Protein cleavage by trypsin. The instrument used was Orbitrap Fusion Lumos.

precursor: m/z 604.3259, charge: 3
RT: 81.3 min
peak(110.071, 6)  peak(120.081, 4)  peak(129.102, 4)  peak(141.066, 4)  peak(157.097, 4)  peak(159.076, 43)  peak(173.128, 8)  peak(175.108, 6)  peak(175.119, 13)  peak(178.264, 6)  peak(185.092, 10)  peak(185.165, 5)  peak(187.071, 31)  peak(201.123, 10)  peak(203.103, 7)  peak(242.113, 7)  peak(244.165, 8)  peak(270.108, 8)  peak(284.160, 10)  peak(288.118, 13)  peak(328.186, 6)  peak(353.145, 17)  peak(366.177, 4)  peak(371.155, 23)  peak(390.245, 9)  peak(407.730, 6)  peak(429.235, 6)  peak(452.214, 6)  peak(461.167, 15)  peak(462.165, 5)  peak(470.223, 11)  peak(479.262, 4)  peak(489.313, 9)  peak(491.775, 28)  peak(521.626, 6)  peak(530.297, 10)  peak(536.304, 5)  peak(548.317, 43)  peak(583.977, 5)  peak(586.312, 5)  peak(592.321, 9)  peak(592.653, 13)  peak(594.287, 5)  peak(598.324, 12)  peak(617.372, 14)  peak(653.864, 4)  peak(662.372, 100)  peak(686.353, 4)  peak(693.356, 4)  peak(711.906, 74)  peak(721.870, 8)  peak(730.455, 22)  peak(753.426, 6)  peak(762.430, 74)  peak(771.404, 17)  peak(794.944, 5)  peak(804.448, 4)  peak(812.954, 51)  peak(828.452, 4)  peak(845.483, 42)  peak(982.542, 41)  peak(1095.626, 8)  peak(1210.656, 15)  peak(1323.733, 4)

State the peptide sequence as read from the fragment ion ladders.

Neutral precursor mass: 1809.956 Da, from m/z 604.3259 at charge 3+.

y series, C-terminal end first, starting from the mass of water plus a proton (19.018):
y1 175.119: +156.101 = R
y3 390.245: +215.126 = possibly K + S (order not shown)
y4 489.313: +99.068 = V
y5 617.372: +128.059 = Q
y6 730.455: +113.083 = L/I
y7 845.483: +115.028 = D
y8 982.542: +137.059 = H
y9 1095.626: +113.084 = L/I
y10 1210.656: +115.030 = D
y11 1323.733: +113.077 = L/I
Final y -> MH+: 487.23 = residues not identified by this step

b ions read from the N-terminal end; the starting point is a proton (1.007):
b? 187.071: +186.064 = possibly W, or A + D, or E + G (order not shown)
b? 288.118: +101.047 = T

The complement of y 1323.733 lies 200.12 from b 288.118: possibly L/I + S, or T + V (order not shown)

Reading, N- to C-terminus: [186.064 Da]T[200.12 Da]LDLHDLQV[215.126 Da]R (unresolved stretches are given as masses). I and L are not distinguished.

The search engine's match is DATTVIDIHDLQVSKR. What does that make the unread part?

186.064 = DA (calculated 186.064)
200.12 = TV (calculated 200.116)
215.126 = SK (calculated 215.127)
The whole peptide comes to 1809.958 Da, against 1809.956 measured.

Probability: 0.99
Assignments: H immonium at 110.071, a(2) at 159.076, int TV-CO at 173.128, int TT-CO at 175.108, y(1) at 175.119, int TT-H2O at 185.092, b(2) at 187.071, int TV at 201.123, int TT at 203.103, b(3)-H2O at 270.108, b(3) at 288.118, int VID at 328.186, int DIH at 366.177, b(4)-H2O at 371.155, y(3) at 390.245, int TVID at 429.235, b(5)-H2O at 470.223, int IDIH at 479.262, y(4) at 489.313, y(8)(2+) at 491.775, y(9)(2+) at 548.317, precursor-H2O(3+) at 598.324, y(5) at 617.372, y(11)-NH3(2+) at 653.864, y(11)(2+) at 662.372, y(12)(2+) at 711.906, y(6) at 730.455, y(13)-H2O(2+) at 753.426, y(13)(2+) at 762.430, y(14)-NH3(2+) at 804.448, y(14)(2+) at 812.954, y(7)-NH3 at 828.452, y(7) at 845.483, y(8) at 982.542, y(9) at 1095.626, y(10) at 1210.656, y(11) at 1323.733